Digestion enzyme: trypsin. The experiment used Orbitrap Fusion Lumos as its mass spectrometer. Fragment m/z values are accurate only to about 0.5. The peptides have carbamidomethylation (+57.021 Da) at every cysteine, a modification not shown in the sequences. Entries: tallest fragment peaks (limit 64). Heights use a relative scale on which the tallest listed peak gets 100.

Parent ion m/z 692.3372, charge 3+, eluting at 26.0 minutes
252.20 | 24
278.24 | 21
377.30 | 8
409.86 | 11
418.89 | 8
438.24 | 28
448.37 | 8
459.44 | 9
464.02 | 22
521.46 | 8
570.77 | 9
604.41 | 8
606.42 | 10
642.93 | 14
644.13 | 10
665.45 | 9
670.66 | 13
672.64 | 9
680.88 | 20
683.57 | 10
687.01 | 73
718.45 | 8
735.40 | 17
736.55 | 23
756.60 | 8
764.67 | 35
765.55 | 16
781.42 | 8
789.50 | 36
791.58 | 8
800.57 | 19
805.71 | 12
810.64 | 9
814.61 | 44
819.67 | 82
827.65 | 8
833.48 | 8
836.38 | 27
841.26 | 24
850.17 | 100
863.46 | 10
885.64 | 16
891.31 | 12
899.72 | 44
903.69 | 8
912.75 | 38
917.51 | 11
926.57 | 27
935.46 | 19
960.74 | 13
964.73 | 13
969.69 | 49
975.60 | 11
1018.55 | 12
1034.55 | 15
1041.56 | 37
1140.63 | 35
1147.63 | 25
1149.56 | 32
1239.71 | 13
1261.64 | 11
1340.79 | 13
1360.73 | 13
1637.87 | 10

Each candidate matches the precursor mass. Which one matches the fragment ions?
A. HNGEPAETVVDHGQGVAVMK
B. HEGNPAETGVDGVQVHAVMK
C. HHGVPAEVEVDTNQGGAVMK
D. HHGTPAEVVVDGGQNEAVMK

Option: A; peptide: HNGEPAETVVDHGQGVAVMK.

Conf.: 99%
Fragment matches:
y2	278.24
y3	377.30
y4	448.37
y6	604.41
y8	789.50
y9	926.57
y9++	464.02
y10	1041.56
y10++	521.46
y11	1140.63
y11++	570.77
y12	1239.71
y13	1340.79
y16	1637.87
y16++	819.67
y18++	912.75
y19++	969.69
b2	252.20
b4	438.24
b6	606.42
b8	836.38
b8++	418.89
b9	935.46
b10	1034.55
b11	1149.56
b13++	672.64
b14++	736.55
b15++	764.67
b16++	814.61
b17++	850.17
b18++	899.72
y16-H2O++	810.64
y18-H2O++	903.69
y19-H2O++	960.74
b7-NH3	718.45
b9-H2O	917.51
b15-NH3++	756.60
b7 or y14++	735.40